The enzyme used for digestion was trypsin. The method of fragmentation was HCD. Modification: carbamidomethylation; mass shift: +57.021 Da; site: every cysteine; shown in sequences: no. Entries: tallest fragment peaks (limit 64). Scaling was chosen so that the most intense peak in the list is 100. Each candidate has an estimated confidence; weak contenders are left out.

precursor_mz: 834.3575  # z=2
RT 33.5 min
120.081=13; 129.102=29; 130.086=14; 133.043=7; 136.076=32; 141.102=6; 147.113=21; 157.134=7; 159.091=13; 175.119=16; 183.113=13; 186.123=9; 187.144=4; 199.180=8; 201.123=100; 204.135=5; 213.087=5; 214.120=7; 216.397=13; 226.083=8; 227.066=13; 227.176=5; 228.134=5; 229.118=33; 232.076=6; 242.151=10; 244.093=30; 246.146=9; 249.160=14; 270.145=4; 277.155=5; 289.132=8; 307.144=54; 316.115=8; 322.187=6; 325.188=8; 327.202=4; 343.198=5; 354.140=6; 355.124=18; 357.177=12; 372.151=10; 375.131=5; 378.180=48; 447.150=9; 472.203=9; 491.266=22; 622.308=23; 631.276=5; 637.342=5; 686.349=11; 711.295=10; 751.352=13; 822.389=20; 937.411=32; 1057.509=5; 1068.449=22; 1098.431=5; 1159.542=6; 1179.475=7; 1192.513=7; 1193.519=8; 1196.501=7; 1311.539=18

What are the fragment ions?
y(1) = 147.113; y(2) = 307.144; y(3) = 378.180; y(4) = 491.266; y(5) = 622.308; y(6) = 751.352; y(7) = 822.389; y(8) = 937.411; y(9) = 1068.449; y(10) = 1196.501; y(11) = 1311.539; b(2) = 229.118; b(3) = 357.177; b(4) = 472.203; y(1)-18 = 129.102; y(1)-17 = 130.086; y(2)-18 = 289.132; y(10)-17 = 1179.475; y(12)-18^2 = 711.295; a(2) = 201.123; int(AC) = 232.076; int(LQ) = 242.151; int(QD) = 244.093; int(DAE) = 316.115; int(QDQ) = 372.151; int(DQM) = 375.131; C(cam) immonium = 133.043

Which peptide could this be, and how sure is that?
DLQDQMDAEMLACK [99%]